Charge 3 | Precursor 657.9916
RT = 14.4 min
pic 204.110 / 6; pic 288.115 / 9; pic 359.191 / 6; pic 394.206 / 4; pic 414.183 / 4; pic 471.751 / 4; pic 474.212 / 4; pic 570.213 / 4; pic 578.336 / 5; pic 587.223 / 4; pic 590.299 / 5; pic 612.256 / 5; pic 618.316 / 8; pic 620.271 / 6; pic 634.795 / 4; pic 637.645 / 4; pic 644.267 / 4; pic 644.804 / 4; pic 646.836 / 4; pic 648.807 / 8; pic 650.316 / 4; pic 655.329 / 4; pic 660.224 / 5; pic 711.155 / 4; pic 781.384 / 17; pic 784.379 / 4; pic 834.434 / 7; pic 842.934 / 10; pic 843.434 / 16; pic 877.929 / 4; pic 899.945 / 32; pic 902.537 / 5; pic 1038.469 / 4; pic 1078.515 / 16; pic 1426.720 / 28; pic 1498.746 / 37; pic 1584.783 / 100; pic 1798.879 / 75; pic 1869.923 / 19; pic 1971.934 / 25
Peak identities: 288.115: b3, 474.212: b5, 590.299: y10++, 618.316: y6, 781.384: y7, 784.379: y14-H2O++, 834.434: y15-NH3++, 842.934: y15++, 843.434: y15++ M+1, 1078.515: b10, 1498.746: b14
Peptide call: TADVSAFTRELYGSEAVR - good, 90%
Mods: none
Intensity explained: 26%
Bond coverage: 7 of 17
Observed mass: 1970.953 Da
Stretches of unproven order: T1-D3, V4-S5, A6-T8, R9-E10, G13-S14, E15-R18

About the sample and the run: Digestion was done with trypsin. Mass spectrometer: timsTOF Pro. Fragmentation method: CID.